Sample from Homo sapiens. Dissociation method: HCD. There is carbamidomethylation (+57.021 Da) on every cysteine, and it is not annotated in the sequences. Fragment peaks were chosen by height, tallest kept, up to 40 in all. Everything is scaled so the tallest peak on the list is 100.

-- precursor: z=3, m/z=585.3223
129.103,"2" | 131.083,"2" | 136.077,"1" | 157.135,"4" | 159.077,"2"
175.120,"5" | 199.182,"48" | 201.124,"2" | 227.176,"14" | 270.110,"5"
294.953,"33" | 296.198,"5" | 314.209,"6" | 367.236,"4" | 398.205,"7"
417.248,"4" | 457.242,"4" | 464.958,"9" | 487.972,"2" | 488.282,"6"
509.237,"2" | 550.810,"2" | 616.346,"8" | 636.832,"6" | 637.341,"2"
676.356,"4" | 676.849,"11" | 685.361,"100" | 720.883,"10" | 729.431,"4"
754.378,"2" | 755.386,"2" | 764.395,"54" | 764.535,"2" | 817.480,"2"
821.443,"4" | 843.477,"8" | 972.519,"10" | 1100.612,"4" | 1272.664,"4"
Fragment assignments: 175.120 (y1 +R); 417.248 (y3 +LE); 488.282 (y4 +A); 616.346 (y5 +Q); 729.431 (y6 +L); 843.477 (y7 +N); 972.519 (y8 +E); 1100.612 (y9 +K); 550.810 (y9++); 1272.664 (y11 +GD); 636.832 (y11++); 685.361 (y12++ +P); 720.883 (y13++ +A); 764.395 (y14++ +S); 227.176 (b2 +LI); 314.209 (b3 +S); 676.356 (y12-H2O++); 676.849 (y12-NH3++); 755.386 (y14-H2O++); 296.198 (b3-H2O); 367.236 (b4-H2O); 199.182 (a2); 131.083 (internal SA-CO); 159.077 (internal SA); 201.124 (internal IS); 270.110 (internal PGD); 398.205 (internal PGDK)
Possible sequences: {"LISAPGDKENLQALER": 0.99}
Mods: none | Elemental formula: C75H128N22O26 | Precursor mass error: +4.6 ppm | Bond coverage: 12 of 15 | Protein's organism: Homo sapiens | Measured neutral mass: 1752.945 Da | Order not shown by the fragments: G6-D7, L14-E15